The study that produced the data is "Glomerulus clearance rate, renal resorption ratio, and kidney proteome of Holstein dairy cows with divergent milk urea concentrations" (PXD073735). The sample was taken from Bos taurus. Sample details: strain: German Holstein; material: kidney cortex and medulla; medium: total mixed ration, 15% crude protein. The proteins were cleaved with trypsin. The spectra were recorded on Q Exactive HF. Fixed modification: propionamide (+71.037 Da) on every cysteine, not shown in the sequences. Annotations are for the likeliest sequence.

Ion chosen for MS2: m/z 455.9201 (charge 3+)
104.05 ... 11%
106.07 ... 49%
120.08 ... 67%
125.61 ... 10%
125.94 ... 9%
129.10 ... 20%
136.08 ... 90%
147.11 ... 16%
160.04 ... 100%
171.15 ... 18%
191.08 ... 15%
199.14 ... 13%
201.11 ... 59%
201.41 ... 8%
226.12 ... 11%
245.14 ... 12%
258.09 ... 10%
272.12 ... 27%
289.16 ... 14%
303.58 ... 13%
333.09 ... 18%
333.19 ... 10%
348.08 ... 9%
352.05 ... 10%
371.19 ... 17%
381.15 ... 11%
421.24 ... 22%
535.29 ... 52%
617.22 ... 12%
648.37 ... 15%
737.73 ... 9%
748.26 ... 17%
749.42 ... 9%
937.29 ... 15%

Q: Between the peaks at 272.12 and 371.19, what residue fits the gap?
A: Here the gap is 99.07, a match for valine (V) with its residue mass of 99.07.

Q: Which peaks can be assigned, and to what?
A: 147.11 (y(1) +K), 535.29 (y(5)), 648.37 (y(6) +L), 749.42 (y(7) +T), 272.12 (b(3) +DGV), 371.19 (b(4) +V), 129.10 (y(1)-H2O), 104.05 (imm M), 120.08 (imm F)

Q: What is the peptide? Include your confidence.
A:
1. DGVVVFTLGSMIK (prob. 99%)